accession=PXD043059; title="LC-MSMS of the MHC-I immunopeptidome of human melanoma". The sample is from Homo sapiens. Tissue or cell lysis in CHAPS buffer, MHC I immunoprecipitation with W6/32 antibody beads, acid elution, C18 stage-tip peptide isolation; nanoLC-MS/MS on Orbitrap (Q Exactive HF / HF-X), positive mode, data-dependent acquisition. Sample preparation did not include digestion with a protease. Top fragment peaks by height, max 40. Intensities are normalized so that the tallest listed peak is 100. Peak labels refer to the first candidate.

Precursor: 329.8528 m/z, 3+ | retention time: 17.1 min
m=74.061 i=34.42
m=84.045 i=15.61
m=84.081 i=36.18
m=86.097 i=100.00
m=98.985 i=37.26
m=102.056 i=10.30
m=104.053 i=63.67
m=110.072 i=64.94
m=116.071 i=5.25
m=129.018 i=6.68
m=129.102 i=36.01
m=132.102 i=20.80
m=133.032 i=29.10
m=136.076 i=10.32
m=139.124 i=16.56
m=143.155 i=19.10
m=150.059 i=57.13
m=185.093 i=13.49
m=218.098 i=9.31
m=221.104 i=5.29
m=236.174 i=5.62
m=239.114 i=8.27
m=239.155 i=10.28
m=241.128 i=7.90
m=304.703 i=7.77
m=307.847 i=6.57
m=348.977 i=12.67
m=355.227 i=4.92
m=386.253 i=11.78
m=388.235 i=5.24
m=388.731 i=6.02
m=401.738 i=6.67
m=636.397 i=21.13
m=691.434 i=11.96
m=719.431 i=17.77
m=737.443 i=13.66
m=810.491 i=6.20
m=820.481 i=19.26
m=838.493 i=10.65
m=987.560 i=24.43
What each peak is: immonium L/I at 86.10, immonium H at 110.07, immonium M at 104.05, y1 at 150.06, immonium K-NH3 at 84.08, a1 at 74.06, b5 at 636.40, b7-H2O at 820.48, b6-H2O at 719.43, b6 at 737.44, b3 at 386.25, b7 at 838.49, int HT at 239.11, b2-NH3 at 241.13, int HT-H2O at 221.10
Top candidate: TRKIHTTM
Est. probability: 98%
Modifications: none | Molecular formula: C41H74N14O12S | Error: +3.5 ppm | Bond coverage: 4 of 7 | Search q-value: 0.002 | Protein match: Nucleolar protein 6 (NOL6, Q9H6R4) | Position in protein: 362-369 | Measured neutral mass: 986.537 Da | Order taken from the database: T1-K3, I4-H5